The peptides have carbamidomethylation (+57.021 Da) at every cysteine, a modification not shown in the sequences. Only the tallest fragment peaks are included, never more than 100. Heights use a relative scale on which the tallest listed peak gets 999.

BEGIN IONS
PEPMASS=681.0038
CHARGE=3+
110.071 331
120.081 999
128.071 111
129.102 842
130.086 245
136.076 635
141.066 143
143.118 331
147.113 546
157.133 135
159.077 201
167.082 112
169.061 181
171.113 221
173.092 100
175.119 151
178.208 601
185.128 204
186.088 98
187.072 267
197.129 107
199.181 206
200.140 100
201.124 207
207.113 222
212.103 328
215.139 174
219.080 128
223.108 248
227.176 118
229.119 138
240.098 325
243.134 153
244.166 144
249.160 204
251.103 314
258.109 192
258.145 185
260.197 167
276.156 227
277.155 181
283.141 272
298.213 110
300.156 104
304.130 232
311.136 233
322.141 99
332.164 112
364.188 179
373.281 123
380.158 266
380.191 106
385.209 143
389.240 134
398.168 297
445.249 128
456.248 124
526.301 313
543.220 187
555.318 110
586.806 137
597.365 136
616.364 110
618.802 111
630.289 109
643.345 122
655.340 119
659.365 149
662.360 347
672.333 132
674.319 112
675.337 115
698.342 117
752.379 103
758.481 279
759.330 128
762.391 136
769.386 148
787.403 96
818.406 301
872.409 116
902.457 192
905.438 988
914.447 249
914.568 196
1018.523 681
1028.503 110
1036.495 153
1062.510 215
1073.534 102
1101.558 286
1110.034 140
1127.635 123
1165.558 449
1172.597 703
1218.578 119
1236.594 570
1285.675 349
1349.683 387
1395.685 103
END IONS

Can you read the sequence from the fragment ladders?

Charge 3+ and m/z 681.0038 put the neutral mass of the precursor at 2039.990 Da.

From a start of water plus a proton (19.018), the y ions read from the C-terminal end:
y1 147.113: +128.095 = K
y2 276.156: +129.043 = E
y3 389.240: +113.084 = L/I
y4 526.301: +137.061 = H
y5 655.340: +129.039 = E
y6 818.406: +163.066 = Y
y7 905.438: +87.032 = S
y8 1018.523: +113.085 = L/I
y9 1165.558: +147.035 = M(+15.99)
y10 1236.594: +71.036 = A
y11 1349.683: +113.089 = L/I
From the final y ion to the full peptide (MH+): 691.31 = an unread stretch

Take a proton (1.007) as the start and read the b series from the N-terminus:
b ion 187.072: +186.065 = a gap that could be W, or A + D, or E + G
b ion 258.109: +71.037 = A

Across the two ladders, b 258.109 to the complement of y 1349.683: 434.21 = an unread stretch

That gives [gap 186.065]A[gap 434.21]LAM(+15.99)LSYEHLEK; these steps do not settle the rest. L stands for leucine or isoleucine, which have the same mass.

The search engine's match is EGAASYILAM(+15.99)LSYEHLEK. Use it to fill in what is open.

- EG: calculated 186.064, observed 186.065
- ASYI: calculated 434.217, observed 434.21
Calculated mass 2039.987 Da; observed 2039.990 Da.

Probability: 99%
Peak annotations: 147.113 [y1] | 276.156 [y2] | 389.240 [y3] | 526.301 [y4] | 655.340 [y5] | 818.406 [y6] | 905.438 [y7] | 1018.523 [y8] | 1165.558 [y9] | 1236.594 [y10] | 618.802 [y10 2+] | 1349.683 [y11] | 675.337 [y11 2+] | 187.072 [b2] | 258.109 [b3] | 129.102 [y1-H2O] | 130.086 [y1-NH3] | 258.145 [y2-H2O] | 1101.558 [y9-CH4SO] | 1172.597 [y10-CH4SO] | 1218.578 [y10-H2O] | 586.806 [y10-CH4SO 2+] | 1285.675 [y11-CH4SO] | 643.345 [y11-CH4SO 2+] | 169.061 [b2-H2O] | 240.098 [b3-H2O] | 311.136 [b4-H2O] | 398.168 [b5-H2O] | 674.319 [b7-H2O] | 787.403 [b8-H2O] | 159.077 [a2] | 298.213 [int. ILA] | 304.130 [int. ASY-H2O] | 322.141 [int. ASY] | 332.164 [int. LAM(+15.99)] | 364.188 [int. SYI] | 380.191 [int. EHL] | 445.249 [int. ILAM(+15.99)] | 110.071 [Imm-H] | 136.076 [Imm-Y]